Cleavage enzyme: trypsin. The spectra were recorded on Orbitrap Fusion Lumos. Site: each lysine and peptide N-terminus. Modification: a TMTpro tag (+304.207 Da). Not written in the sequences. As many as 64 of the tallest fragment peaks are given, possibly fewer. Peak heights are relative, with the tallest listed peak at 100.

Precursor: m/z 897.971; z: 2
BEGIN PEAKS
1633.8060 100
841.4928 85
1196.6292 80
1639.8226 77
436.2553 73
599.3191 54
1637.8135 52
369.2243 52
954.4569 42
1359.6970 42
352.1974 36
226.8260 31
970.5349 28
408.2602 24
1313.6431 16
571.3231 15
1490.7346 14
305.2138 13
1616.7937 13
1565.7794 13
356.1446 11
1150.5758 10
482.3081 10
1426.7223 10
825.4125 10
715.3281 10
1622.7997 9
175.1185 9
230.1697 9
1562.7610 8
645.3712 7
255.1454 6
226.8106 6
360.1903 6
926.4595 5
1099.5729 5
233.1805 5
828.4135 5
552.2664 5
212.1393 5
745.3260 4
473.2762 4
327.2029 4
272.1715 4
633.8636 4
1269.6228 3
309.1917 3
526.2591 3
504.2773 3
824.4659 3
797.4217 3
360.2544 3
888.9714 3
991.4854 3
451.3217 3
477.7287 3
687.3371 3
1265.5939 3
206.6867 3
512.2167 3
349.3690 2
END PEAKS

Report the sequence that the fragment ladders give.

For the precursor at m/z 897.971 in charge state 2+, the neutral mass is 1793.927 Da.

We read the y series from the C-terminus, starting from water plus a proton (19.018):
y1 175.1185: +156.1007 = R
y2 272.1715: +97.0530 = P
y3 369.2243: +97.0528 = P
y4 482.3081: +113.0838 = L/I
y5 645.3712: +163.0631 = Y
y7 841.4928: +196.1216 = possibly P + V (order not shown)
y8 970.5349: +129.0421 = E
y9 1099.5729: +129.0380 = E
y10 1196.6292: +97.0563 = P
y11 1359.6970: +163.0678 = Y
End of the y ladder to MH+: 435.24 = M with the terminal +304.21

From a start of one proton (1.007), the b ions read from the N-terminal end:
b1 436.2553: +435.2480 = M with the terminal +304.21
b2 599.3191: +163.0638 = Y
b4 825.4125: +226.0934 = possibly E + P (order not shown)
b5 954.4569: +129.0444 = E
b7 1150.5758: +196.1189 = possibly P + V (order not shown)
b8 1313.6431: +163.0673 = Y
b9 1426.7223: +113.0792 = L/I
Between the last b ion and the whole peptide (MH+ - H2O): 350.20 = an unresolved gap

What the steps support is MYPEE[gap 196.1189]YLPPR; they leave the rest open. Mass does not tell L from I, so L stands for either.

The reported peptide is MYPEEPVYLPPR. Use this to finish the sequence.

The gap of 196.1189 is PV, calculated 196.121.
Total: 1793.935 Da calculated, 1793.927 Da from the precursor.

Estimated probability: 99%
Peak identities: [(175.1185, "y1"), (255.1454, "y2-NH3"), (272.1715, "y2"), (305.2138, "intact tag"), (352.1974, "y3-NH3"), (356.1446, "int PEE"), (360.1903, "int PVY"), (369.2243, "y3"), (408.2602, "a1"), (436.2553, "b1"), (473.2762, "int PVYL"), (482.3081, "y4"), (552.2664, "int PEEPV"), (571.3231, "a2"), (599.3191, "b2"), (645.3712, "y5"), (715.3281, "int PEEPVY"), (797.4217, "a4"), (824.4659, "y7-NH3"), (825.4125, "b4"), (841.4928, "y7"), (888.9714, "prec-H2O^2+"), (926.4595, "a5"), (954.4569, "b5"), (970.5349, "y8"), (1099.5729, "y9"), (1150.5758, "b7"), (1196.6292, "y10"), (1313.6431, "b8"), (1359.6970, "y11"), (1426.7223, "b9")]